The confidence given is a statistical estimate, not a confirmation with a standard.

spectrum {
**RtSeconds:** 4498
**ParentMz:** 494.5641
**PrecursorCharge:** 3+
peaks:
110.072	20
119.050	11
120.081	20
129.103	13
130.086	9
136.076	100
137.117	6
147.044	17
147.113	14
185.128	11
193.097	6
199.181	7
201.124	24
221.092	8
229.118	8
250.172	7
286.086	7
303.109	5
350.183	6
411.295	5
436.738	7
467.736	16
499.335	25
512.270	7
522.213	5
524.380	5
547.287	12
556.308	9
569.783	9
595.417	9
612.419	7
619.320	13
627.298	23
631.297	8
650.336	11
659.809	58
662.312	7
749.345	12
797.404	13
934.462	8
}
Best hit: YGC(nem)VHFSSESIK
Confidence in the match: 99%
Mods: N-ethylmaleimide on C3
Chemical formula: C66H96N16O21S
Share of listed intensity explained: 60%
Bonds covered: 6 of 11
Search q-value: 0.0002
Source protein: Dymeclin (CG8230, Q7KNA0)
Location: 680-691
Species: Drosophila melanogaster
Order not fixed by the main ion series: C3-V4, S7-I11
Ion assignments: 136.076 = Y immonium | 659.809 = y11++ | 201.124 = int. SI | 120.081 = F immonium | 110.072 = H immonium | 467.736 = y8++ | 147.113 = y1 | 797.404 = y7 | 129.103 = y1-H2O | 650.336 = y6 | 130.086 = y1-NH3 | 631.297 = y10++ | 221.092 = b2 | 934.462 = y8 | 286.086 = int. GC(nem) | 193.097 = a2 | 522.213 = int. GC(nem)VH

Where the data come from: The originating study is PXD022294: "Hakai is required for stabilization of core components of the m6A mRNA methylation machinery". Organism(s): Drosophila melanogaster. The sample: strain: S2R+; material: cells; silac mix: Hakai knockdown (heavy) vs lacZ control knockdown (light), forward. Proteolysis: trypsin. The fragmentation method was HCD, and the measurements were made on Q Exactive Plus.